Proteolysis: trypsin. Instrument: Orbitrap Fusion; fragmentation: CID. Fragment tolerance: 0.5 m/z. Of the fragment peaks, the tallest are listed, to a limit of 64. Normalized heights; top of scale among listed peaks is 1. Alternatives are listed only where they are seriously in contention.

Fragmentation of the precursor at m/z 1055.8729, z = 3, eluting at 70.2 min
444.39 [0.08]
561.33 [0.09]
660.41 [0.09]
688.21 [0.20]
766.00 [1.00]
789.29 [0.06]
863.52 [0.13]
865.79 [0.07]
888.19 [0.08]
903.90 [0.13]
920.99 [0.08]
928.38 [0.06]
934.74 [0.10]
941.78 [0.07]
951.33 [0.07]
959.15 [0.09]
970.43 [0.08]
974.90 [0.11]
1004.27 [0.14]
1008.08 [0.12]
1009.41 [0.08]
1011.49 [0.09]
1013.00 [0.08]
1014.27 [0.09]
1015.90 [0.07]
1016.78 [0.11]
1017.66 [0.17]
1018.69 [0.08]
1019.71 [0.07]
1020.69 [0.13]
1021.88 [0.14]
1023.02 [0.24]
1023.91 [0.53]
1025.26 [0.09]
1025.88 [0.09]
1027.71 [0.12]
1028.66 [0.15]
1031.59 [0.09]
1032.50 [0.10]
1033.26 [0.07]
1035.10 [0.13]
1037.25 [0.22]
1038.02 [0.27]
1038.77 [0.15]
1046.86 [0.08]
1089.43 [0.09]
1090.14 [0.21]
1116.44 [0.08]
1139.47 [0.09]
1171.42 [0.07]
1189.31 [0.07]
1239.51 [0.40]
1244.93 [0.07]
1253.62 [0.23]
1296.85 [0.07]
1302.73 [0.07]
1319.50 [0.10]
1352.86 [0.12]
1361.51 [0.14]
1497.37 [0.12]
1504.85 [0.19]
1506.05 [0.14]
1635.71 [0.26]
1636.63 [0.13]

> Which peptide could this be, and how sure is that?
1) (tmt)-VDEDSAEDTQSNDGK(tmt)EVVEVGQK(tmt) (confidence 99%)

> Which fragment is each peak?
[(561.33, "y3 +GQK(tmt)"), (660.41, "y4 +V"), (789.29, "y5 +E"), (1116.44, "y8 +EVV"), (766.00, "y10 2+ +GK(tmt)"), (1239.51, "y19 2+"), (1361.51, "y21 2+ +ED"), (688.21, "b4"), (1319.50, "b10"), (1635.71, "b13 +SND"), (1025.26, "b15 2+ +GK(tmt)"), (1090.14, "b16 2+ +E"), (1139.47, "b17 2+ +V"), (1189.31, "b18 2+ +V"), (1253.62, "b19 2+ +E"), (970.43, "y7-NH3"), (1636.63, "b13 isotope")]

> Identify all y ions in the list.
y3, y4, y5, y8, y10, y19 and y21.

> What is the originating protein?
STE20-like serine/threonine-protein kinase (SLK, Q9H2G2), residues 561 to 583.